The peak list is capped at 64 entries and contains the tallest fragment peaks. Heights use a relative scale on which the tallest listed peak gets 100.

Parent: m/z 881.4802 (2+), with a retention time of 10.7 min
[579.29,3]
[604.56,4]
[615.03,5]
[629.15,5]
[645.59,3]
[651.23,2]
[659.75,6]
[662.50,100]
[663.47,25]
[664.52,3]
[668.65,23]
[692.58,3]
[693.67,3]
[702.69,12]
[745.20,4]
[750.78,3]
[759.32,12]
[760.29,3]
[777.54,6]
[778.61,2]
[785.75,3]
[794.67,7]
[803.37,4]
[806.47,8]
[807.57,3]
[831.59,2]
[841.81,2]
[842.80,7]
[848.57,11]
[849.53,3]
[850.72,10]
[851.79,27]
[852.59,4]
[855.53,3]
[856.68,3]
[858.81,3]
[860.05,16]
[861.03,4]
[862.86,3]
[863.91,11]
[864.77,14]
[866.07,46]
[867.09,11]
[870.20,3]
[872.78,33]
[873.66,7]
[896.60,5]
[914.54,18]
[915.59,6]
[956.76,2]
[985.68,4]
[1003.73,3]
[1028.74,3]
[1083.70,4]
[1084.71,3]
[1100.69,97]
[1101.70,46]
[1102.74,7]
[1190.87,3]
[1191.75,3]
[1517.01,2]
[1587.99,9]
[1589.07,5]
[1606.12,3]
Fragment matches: 662.50 [y6], 777.54 [y7 +D], 914.54 [y8 +H], 604.56 [y10^2 +HR], 668.65 [y11^2 +Q], 692.58 [b6], 848.57 [b7 +R], 985.68 [b8 +H], 1100.69 [b9 +D], 702.69 [b12^2 +GVF], 1517.01 [b13 +I], 1587.99 [b14 +A], 896.60 [y8-18], 831.59 [b7-17], 1083.70 [b9-17], 872.78 [prec-18^2], 663.47 [y6+i], 778.61 [y7+i], 849.53 [b7+i], 915.59 [y8+i], 1084.71 [b9-17+i], 1101.70 [b9+i], 1589.07 [b14+i]
Sequence: AIIEQHRHDGVFIAR [secure]
Share of listed intensity explained: 61%
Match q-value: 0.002
Protein match: rRNA 2'-O-methyltransferase fibrillarin (CHLRE_02g077300v5, A8IA86)
Location: 80-94
Taxon: Chlamydomonas reinhardtii

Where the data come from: Organism of origin: Chlamydomonas reinhardtii. Experimental condition: material: cells; extract: anti-FLAG co-immunoprecipitate, gel band, in-gel trypsin digest. Cleaved with trypsin. The measurements used LTQ Orbitrap as the mass spectrometer and CID for fragmentation. Expect fragment mass errors of up to 0.5 m/z.